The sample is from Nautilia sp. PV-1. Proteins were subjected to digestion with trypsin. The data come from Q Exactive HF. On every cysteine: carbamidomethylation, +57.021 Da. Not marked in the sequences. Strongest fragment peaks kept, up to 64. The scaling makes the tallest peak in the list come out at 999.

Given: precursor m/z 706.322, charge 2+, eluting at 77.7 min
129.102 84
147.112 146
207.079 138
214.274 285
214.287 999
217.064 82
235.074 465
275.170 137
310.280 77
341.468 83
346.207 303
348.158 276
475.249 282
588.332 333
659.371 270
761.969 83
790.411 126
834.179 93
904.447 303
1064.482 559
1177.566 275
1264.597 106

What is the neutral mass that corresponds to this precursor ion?
Neutral mass = 2 × (m/z − 1.00728) = 1410.629 Da.

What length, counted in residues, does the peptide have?
Number of residues: 13.

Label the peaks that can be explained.
129.102: y1-H2O; 147.112: y1; 207.079: a2; 217.064: b2-H2O; 235.074: b2; 275.170: y3; 346.207: y4; 348.158: b3; 475.249: y5; 588.332: y6; 659.371: y7; 790.411: y8; 904.447: y9; 1064.482: y10; 1177.566: y11; 1264.597: y12

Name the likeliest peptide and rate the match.
M[+15.9949]SLCNMAIEAGAK (firm, 99%)